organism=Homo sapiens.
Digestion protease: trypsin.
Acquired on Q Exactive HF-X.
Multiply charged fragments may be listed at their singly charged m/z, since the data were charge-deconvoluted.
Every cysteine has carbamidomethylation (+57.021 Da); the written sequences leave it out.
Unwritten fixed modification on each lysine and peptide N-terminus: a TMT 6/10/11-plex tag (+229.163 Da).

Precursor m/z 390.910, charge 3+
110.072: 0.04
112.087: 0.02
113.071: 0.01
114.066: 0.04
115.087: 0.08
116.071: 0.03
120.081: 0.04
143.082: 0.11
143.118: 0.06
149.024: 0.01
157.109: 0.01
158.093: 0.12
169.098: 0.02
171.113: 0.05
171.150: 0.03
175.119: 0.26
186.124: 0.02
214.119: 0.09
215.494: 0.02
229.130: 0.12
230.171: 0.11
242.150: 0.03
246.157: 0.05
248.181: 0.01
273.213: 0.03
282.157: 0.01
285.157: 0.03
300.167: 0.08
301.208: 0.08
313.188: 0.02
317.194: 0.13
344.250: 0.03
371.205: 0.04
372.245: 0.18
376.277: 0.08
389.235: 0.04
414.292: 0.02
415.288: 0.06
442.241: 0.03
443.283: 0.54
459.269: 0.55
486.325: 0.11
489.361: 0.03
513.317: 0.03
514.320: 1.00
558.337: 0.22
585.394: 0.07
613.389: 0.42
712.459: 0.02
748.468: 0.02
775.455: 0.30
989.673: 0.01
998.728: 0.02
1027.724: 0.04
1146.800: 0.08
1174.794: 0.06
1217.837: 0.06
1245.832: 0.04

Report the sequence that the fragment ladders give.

The precursor at m/z 390.910 with charge 3+ has a neutral mass of 1169.708 Da.

The y ions, taken from the C-terminus, build up from water plus a proton (19.018):
y1 175.119: +156.101 = R
y2 246.157: +71.038 = A
y3 317.194: +71.037 = A
y5 459.269: +142.075 = perhaps A + A
y6 558.337: +99.068 = V
Between the last y ion and the whole peptide (MH+): 612.38 = a gap, left open

b-ion series, N-terminus onward, starting at 1.007 (a proton):
b1 301.208: +300.201 = A with the terminal +229.16
b2 372.245: +71.037 = A
b3 443.283: +71.038 = A
b4 514.320: +71.037 = A
b5 613.389: +99.069 = V
b6 712.459: +99.070 = V

Partial sequence: AAAAVV<142.075>AAR.

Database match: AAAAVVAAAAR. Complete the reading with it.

AA weighs 142.074, for the gap of 142.075.
Calculated mass 1169.708 Da; observed 1169.708 Da.

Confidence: 99%
What each peak is:
175.119,y1
246.157,y2
317.194,y3
459.269,y5
558.337,y6
301.208,b1
372.245,b2
443.283,b3
514.320,b4
613.389,b5
712.459,b6
157.109,y1-H2O
158.093,y1-NH3
229.130,y2-NH3
300.167,y3-NH3
371.205,y4-NH3
442.241,y5-NH3
273.213,a1
344.250,a2
415.288,a3
486.325,a4
585.394,a5
115.087,int. AA-CO
143.082,int. AA
143.118,int. AV-CO
171.113,int. AV
214.119,int. AAA
242.150,int. AAV
285.157,int. AAAA
313.188,int. AAAV
112.087,R-NH3 immonium
230.171,intact tag